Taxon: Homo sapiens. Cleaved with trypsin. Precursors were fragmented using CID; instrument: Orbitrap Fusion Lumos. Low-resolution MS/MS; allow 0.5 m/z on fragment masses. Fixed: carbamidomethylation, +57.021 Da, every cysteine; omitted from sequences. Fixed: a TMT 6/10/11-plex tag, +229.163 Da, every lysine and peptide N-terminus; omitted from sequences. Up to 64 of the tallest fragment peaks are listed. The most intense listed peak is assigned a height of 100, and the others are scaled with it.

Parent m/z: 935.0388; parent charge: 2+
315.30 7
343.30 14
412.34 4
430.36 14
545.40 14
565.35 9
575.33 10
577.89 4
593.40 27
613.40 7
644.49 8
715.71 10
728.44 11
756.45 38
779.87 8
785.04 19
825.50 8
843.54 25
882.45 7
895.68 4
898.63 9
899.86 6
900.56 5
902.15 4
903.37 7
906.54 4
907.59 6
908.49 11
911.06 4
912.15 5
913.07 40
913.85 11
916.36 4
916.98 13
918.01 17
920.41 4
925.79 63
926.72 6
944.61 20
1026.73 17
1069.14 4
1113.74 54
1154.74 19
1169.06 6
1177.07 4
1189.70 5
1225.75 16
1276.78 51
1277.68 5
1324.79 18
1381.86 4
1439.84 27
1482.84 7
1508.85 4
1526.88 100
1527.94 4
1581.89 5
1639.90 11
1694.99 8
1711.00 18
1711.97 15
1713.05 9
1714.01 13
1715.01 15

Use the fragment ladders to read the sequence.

The uncharged mass of the precursor at m/z 935.0388 (2+) is 1868.063 Da.

Take water plus a proton (19.018) as the start and read the y series from the C-terminus:
y 545.40: +526.38 = an unread stretch
y 644.49: +99.09 = V
y 715.71: +71.22 = A
y 925.79: +210.08 = possibly L/I + P
y 1026.73: +100.94 = T
y 1113.74: +87.01 = S
y 1276.78: +163.04 = Y
y 1439.84: +163.06 = Y
y 1526.88: +87.04 = S
From the last y ion to the intact peptide (MH+): 342.19 = L/I with the terminal +229.16

b-ion ladder, read starting at the N-terminus, from a single proton (1.007):
b1 343.30: +342.29 = L/I with the terminal +229.16
b2 430.36: +87.06 = S
b3 593.40: +163.04 = Y
b4 756.45: +163.05 = Y
b5 843.54: +87.09 = S
b6 944.61: +101.07 = T
b8 1154.74: +210.13 = possibly L/I + P
b9 1225.75: +71.01 = A
b10 1324.79: +99.04 = V
b11 1381.86: +57.07 = G
b12 1482.84: +100.98 = T
b13 1581.89: +99.05 = V
b14 1694.99: +113.10 = L/I
Gap from the last b ion to MH+ - H2O: 156.07 = R

Partial sequence: LSYYST[gap 210.13]AVGTVLR. I and L are not distinguished.

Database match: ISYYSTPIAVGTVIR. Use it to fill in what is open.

PI accounts for the 210.13 gap (calc. 210.137).
Calculated mass 1868.061 Da; observed 1868.063 Da.

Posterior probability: 99%
Fragment annotation: y14 (1526.88), y9 (925.79), y11 (1113.74), y12 (1276.78), b4 (756.45), y13 (1439.84), b3 (593.40), b5 (843.54), b6 (944.61), b8 (1154.74), b10 (1324.79), y10 (1026.73), b9 (1225.75), b2 (430.36), b1 (343.30), y5 (545.40), a4 (728.44), y7 (715.71), b3-H2O (575.33), a3 (565.35), b5-H2O (825.50), y6 (644.49), b14 (1694.99), b12 (1482.84), a1 (315.30), y9-H2O (907.59), y9+i (926.72), b13 (1581.89), y12+i (1277.68), y14-H2O (1508.85), b2-H2O (412.34), b11 (1381.86), y14+i (1527.94)